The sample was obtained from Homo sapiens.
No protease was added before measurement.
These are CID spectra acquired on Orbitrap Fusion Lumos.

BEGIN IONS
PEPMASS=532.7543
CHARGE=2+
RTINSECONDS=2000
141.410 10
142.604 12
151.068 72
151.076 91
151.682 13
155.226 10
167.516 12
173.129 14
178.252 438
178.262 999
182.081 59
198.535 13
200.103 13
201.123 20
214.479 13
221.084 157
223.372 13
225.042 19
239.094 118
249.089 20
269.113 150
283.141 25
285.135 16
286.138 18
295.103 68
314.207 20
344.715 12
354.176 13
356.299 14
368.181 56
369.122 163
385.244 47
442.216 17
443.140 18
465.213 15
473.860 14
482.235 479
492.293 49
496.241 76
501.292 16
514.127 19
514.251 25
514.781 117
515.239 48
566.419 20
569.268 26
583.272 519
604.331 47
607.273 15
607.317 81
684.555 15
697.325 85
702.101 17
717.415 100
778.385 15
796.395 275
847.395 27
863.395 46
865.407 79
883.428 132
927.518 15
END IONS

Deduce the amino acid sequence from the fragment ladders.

A precursor at m/z 532.7543 with charge 2+ means a neutral mass of 1063.494 Da.

The y series is read from the C-terminus and starts from water plus a proton (19.018):
y1 182.081: +163.063 = Y
y2 269.113: +87.032 = S
y3 368.181: +99.068 = V
y4 496.241: +128.060 = Q
y5 583.272: +87.031 = S
y ion 865.407: +282.135 = a stretch that the mass alone does not identify
The whole peptide (MH+) lies 199.09 above the last y ion, matching perhaps A + Q (order unknown)

Reading from the N-terminal end, the b series starts at a proton (1.007):
b2 200.103: +199.096 = perhaps A + Q (order unknown)
b4 354.176: +154.073 = perhaps G + P (order unknown)
b5 482.235: +128.059 = Q
b6 569.268: +87.033 = S
b7 697.325: +128.057 = Q
b8 796.395: +99.070 = V
b9 883.428: +87.033 = S
From the last b ion to the whole peptide (MH+, less water): 163.06 = Y

These singly charged ions give only part of the sequence: <gap 199.096><gap 154.073>QSQVSY.

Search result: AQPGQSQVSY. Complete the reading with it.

Gap 199.096 -> AQ (199.096)
Gap 154.073 -> PG (154.074)
Total: 1063.493 Da calculated, 1063.494 Da from the precursor.

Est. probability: 0.99
Fragment annotation: y1 at 182.08; y2 at 269.11; y3 at 368.18; y4 at 496.24; y5 at 583.27; y8 at 865.41; b2 at 200.10; b4 at 354.18; b5 at 482.24; b6 at 569.27; b7 at 697.33; b8 at 796.40; b9 at 883.43; y8-H2O at 847.40; b5-NH3 at 465.21; b8-H2O at 778.39; QPG internal at 283.14